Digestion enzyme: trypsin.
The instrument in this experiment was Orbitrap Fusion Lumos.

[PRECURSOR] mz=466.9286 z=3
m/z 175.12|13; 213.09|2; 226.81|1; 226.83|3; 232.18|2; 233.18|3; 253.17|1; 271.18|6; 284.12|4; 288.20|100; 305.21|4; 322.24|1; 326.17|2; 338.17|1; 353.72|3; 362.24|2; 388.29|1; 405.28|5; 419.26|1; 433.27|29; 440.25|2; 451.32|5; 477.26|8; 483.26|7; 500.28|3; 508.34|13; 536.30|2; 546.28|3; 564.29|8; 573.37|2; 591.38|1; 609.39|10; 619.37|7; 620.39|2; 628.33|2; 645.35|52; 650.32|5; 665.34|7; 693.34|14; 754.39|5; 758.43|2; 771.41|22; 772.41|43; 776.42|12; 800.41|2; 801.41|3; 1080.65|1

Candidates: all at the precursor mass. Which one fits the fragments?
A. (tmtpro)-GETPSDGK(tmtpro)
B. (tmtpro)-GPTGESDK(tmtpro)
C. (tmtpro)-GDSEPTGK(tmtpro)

The answer is C. Matches (b and y ions) = 4 for A, 2 for B and 8 for C.

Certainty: firm
Fragment matches: b4 693.34; y2 508.34; y3 609.39; b3 564.29; b2 477.26; a4 665.34; y1 451.32; whole tag 305.21; y4(2+) 353.72; b3-H2O 546.28; a3 536.30; b1 362.24; y3-H2O 591.38